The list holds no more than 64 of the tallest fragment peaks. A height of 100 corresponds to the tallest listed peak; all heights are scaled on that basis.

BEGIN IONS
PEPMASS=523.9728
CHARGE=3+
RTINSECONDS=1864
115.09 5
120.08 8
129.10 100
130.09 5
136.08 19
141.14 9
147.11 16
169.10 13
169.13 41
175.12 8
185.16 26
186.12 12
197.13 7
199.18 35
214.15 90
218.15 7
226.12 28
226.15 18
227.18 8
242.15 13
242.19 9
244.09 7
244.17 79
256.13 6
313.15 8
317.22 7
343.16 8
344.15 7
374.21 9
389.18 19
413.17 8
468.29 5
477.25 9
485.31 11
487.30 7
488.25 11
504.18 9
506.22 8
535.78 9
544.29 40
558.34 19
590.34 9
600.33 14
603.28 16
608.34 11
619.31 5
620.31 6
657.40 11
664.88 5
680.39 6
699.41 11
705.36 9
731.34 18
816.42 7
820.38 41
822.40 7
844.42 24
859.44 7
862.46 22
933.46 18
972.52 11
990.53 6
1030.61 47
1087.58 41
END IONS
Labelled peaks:
129.10 → y1-H2O
130.09 → y1-NH3
136.08 → immonium Y
147.11 → y1
214.15 → a2
226.15 → y2-H2O
242.15 → b2
244.17 → y2
343.16 → int VDQ
389.18 → int PQY
468.29 → y4-NH3
485.31 → y4
488.25 → int PQYV
506.22 → int QYVD
535.78 → y9-NH3(2+)
544.29 → y9(2+)
600.33 → y5
603.28 → int PQYVD
608.34 → y10(2+)
664.88 → y11(2+)
699.41 → y6
731.34 → int PQYVDQ
862.46 → y7
972.52 → y8-H2O
990.53 → y8
1087.58 → y9
Leading candidate: [Carbamidomethyl]-AIIKPQYVDQIPK
Confidence in the match: moderate
Precursor neutral mass: 1568.897 Da

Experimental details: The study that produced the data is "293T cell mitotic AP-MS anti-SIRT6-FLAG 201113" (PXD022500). Sampled organism(s): Homo sapiens. Experimental condition: strain: HEK293T; material: cells; treatment: paclitaxel (mitotic arrest); time: mitosis; medium: DMEM with 10% fetal bovine serum; extract: anti-FLAG immunoprecipitation, in-gel digest. Proteins were subjected to digestion with trypsin. These are HCD spectra acquired on Q Exactive HF.